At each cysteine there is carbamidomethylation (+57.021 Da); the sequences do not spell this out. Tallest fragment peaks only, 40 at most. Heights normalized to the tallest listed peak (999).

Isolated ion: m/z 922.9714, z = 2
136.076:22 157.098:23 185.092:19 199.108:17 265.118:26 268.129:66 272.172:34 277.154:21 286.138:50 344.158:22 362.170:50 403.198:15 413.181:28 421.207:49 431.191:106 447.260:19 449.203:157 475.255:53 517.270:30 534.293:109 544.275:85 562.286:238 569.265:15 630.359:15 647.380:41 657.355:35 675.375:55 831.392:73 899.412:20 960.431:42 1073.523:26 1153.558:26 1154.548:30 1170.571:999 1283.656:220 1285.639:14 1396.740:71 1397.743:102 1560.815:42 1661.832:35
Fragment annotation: 272.172 = y2, 569.265 = y4, 831.392 = y6, 960.431 = y7, 1073.523 = y8, 1170.571 = y9, 1283.656 = y10, 1396.740 = y11, 185.092 = b2, 286.138 = b3, 449.203 = b4, 562.286 = b5, 675.375 = b6, 268.129 = b3-H2O, 431.191 = b4-H2O, 544.275 = b5-H2O, 657.355 = b6-H2O, 157.098 = a2, 421.207 = a4, 534.293 = a5, 647.380 = a6, 199.108 = int(PT), 265.118 = int(TY), 277.154 = int(YI), 344.158 = int(PTY-H2O), 362.170 = int(PTY), 475.255 = int(PTYI), 136.076 = imm. Y, 1397.743 = y11 isotope
Sequence: SPTYIIPLEYVCHPR (confidence 99%)
Mods: only the fixed ones
Theoretical neutral mass: 1843.9291 Da
Backbone bonds with an ion: 10 of 14
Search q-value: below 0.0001
Taxon: Sordaria macrospora
Measured neutral mass: 1843.928 Da
Residues whose order the peaks leave open: S1-P2, Y10-V11, C12-H13, P14-R15

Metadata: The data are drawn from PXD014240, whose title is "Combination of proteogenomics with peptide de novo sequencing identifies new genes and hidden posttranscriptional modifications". The sample originates from Sordaria macrospora. Sample conditions: strain: R19027 (wild type); genotype: wild type; genome: PRJNA391581; material: mycelium; time: 7 days; medium: BMM liquid medium; method: trypsin digestion, pH 8. enzyme=trypsin.